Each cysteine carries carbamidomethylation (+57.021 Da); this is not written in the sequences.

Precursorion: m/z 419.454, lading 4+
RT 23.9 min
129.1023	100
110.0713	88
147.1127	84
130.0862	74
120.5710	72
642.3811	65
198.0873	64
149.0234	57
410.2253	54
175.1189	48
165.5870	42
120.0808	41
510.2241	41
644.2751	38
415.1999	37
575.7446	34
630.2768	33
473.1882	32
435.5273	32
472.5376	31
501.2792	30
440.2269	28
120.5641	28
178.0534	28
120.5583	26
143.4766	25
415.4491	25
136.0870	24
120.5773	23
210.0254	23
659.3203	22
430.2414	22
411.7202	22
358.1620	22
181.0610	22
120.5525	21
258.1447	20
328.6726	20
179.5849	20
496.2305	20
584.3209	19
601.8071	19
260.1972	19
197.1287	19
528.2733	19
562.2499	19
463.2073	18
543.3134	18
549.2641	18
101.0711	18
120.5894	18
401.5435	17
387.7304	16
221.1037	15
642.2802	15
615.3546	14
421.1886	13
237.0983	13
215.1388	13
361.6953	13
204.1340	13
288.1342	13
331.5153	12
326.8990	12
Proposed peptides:
1. [+26.0157]-HGHDFNREMHQLK 85%
2. another sequence or form 15%
Modifications: an acetaldehyde adduct on the N-terminus
Backbone bonds with an ion: 9 of 12
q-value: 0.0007
Protein match: Condensin complex subunit 1 (dpy-28, Q9U2M1)
Position in protein: 502-514
Species: Caenorhabditis elegans
Fragment annotation:
101.0711	imm. Q
110.0713	imm. H
120.0808	imm. F
129.1023	y(1)-H2O+
130.0862	y(1)-NH3+
136.0870	a(1)+
147.1127	y(1)+
179.5849	b(3)++
221.1037	b(2)+
237.0983	b(4)++
260.1972	y(2)+
358.1620	b(3)+
401.5435	y(9)+++
415.1999	prec-NH3++++
415.4491	prec-NH3++++ iso1
472.5376	b(11)+++
473.1882	b(4)+
510.2241	b(8)++
528.2733	y(8)++
575.7446	b(9)++
601.8071	y(9)++
644.2751	b(10)++
659.3203	y(10)++

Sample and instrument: Taxonomy: Caenorhabditis elegans. Experimental condition: treatment: BS3 cross-linking; dose: 0.5 mM BS3; extract: in-gel trypsin digest of cross-linked bands. The protein sample was treated with trypsin for digestion. MS instrument: Orbitrap Ascend.